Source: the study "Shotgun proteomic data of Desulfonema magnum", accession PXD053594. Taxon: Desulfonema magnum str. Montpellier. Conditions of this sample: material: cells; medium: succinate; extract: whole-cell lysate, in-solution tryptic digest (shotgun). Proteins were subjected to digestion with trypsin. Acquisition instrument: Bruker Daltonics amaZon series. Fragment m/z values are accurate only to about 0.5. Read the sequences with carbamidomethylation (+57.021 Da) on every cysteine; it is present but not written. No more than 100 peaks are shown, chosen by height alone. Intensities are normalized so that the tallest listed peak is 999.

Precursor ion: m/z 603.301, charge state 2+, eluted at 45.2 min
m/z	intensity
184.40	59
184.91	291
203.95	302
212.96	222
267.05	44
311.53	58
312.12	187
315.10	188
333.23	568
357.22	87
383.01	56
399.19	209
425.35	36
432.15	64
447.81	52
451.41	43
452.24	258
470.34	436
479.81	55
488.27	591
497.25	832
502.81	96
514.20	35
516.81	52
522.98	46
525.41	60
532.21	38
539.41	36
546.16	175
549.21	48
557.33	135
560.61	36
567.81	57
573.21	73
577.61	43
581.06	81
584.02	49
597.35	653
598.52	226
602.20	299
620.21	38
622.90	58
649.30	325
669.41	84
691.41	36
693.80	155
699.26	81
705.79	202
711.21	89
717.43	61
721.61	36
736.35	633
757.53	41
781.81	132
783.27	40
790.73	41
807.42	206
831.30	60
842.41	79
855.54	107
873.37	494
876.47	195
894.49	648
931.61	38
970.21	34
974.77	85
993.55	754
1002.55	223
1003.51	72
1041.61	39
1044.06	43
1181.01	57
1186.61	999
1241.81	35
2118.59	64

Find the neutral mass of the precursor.
From (m/z − 1.00728) × 2 we get 1204.587 Da.

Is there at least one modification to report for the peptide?
Negative.

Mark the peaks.
y2 = 203.95; y3 = 333.23; y4 = 432.15; y6 = 649.30; y7 = 736.35; y8 = 807.42; y9 = 894.49; y9²⁺ = 447.81; y10 = 993.55; y10²⁺ = 497.25; b2 = 212.96; b3 = 312.12; b4 = 399.19; b5 = 470.34; b6 = 557.33; b7 = 717.43; b9 = 873.37; b10 = 1002.55; y3-H2O = 315.10; y9-H2O = 876.47; y10-H2O²⁺ = 488.27; b5-H2O = 452.24; b6-H2O = 539.41; b7-H2O = 699.26; b9-H2O = 855.54; b11-H2O = 1041.61; b10 isotope = 1003.51

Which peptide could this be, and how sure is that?
1. VIVSASCGVEGK, probability 0.99

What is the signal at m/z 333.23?
The peak at m/z 333.23 is assigned to y3, which represents the last 3 residues (EGK), charge 1+.